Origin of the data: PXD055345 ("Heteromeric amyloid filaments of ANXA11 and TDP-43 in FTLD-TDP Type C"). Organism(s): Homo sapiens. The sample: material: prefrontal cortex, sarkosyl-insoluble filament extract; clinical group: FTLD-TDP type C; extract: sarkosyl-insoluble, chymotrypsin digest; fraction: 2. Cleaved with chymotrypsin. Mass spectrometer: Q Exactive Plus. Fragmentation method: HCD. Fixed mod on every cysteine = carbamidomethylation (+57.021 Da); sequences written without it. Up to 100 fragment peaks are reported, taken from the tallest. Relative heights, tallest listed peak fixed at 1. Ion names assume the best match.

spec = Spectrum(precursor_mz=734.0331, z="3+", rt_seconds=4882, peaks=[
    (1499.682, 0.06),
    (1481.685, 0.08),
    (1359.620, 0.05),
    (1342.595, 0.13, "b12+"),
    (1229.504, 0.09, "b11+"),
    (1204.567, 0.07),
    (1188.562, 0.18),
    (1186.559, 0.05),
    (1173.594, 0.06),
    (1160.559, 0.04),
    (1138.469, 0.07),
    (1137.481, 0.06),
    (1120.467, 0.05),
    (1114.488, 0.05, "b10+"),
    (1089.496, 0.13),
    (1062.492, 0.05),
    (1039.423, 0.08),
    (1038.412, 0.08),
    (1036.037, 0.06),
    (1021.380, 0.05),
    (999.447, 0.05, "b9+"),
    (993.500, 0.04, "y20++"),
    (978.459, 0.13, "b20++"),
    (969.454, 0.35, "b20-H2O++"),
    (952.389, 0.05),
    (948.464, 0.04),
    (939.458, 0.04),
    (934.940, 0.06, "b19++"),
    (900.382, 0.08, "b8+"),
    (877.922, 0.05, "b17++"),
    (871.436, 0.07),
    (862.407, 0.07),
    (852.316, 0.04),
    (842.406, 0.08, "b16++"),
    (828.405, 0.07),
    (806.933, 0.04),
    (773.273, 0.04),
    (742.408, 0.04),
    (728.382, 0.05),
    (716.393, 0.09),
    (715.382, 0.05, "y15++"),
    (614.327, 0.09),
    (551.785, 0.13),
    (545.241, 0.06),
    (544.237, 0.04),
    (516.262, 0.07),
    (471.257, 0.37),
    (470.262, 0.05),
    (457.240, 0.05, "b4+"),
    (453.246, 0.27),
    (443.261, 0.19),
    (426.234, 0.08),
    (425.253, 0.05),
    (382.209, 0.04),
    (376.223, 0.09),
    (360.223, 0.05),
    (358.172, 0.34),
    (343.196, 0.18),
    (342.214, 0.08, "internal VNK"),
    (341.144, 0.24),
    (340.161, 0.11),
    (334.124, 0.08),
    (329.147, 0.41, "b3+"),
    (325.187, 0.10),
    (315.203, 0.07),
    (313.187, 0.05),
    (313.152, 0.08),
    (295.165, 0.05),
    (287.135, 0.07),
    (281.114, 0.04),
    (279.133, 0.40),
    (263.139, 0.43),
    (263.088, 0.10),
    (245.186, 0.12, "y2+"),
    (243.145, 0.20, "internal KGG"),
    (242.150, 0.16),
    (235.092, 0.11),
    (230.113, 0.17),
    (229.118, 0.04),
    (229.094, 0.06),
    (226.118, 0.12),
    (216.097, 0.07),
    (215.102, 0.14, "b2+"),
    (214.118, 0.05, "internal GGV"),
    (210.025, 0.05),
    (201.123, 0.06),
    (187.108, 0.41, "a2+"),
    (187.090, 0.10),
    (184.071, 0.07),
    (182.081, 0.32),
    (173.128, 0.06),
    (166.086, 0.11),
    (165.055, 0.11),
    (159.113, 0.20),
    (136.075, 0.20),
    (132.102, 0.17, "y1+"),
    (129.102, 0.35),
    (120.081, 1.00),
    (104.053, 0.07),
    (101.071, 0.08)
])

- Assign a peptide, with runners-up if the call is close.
  DVNKPGCEVDDLKGGVAGGSIL - confident, 99%

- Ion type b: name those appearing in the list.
  b2, b3, b4, b8, b9, b10, b11, b12, b16, b17, b19 and b20.

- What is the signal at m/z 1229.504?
  The signal at m/z 1229.504 corresponds to b11+, namely the first 11 residues (DVNKPGCEVDD), charge 1+.

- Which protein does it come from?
  Eukaryotic translation initiation factor 2 subunit 3B (EIF2S3B, Q2VIR3), residues 263 to 284 (shared; other genes: 1).